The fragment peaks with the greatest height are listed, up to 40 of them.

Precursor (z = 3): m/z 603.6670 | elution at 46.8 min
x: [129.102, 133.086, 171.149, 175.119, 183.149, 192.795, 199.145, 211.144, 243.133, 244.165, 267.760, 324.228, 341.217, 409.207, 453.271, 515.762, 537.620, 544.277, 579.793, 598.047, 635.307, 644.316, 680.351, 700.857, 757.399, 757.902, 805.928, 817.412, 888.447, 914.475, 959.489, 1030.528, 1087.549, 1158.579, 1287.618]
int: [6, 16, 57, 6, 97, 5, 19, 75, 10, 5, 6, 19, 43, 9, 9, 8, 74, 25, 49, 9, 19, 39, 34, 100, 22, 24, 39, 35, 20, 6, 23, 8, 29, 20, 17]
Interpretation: VVPLLEAGAAAHFNMIR - 0.99
PTMs: none
Calculated monoisotopic mass: 1807.9767 Da
Mass error: +1.4 ppm
Source protein: Beta-mannosidase (NEZAVI_LOCUS14676, A0A9P0HRG0)
Order taken from the database: F13-I16
Assignments: 171.149: a2, 175.119: y1, 183.149: internal PL-CO, 199.145: b2, 211.144: internal PL, 243.133: internal LE, 324.228: internal PLL, 409.207: y6++, 453.271: internal PLLE, 515.762: y9++, 537.620: y15+++, 544.277: y10++, 579.793: y11++, 635.307: y12-H2O++, 644.316: y12++, 680.351: y5, 700.857: y13++, 757.399: y14++, 757.902: y14++ 13C, 805.928: y15++, 817.412: y6, 888.447: y7, 959.489: y8, 1030.528: y9, 1087.549: y10, 1158.579: y11, 1287.618: y12

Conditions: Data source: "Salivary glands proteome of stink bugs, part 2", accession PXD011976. The sample originates from Nezara viridula. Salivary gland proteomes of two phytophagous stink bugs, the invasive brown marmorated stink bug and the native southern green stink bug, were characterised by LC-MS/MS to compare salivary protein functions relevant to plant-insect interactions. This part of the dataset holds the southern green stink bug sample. Salivary glands from four mature females dissected, crushed and sonicated in extraction buffer; reduced, alkylated, cleaned up with a 2D Clean-Up Kit, digested in solution with trypsin; LC-MS/MS on Q Exactive Plus, positive ion mode. Sample conditions: material: salivary glands; sex and stage: mature female; extract: soluble protein extract, trypsin digest. Protein cleavage by trypsin. Tandem mass spectra were obtained on Q Exactive Plus.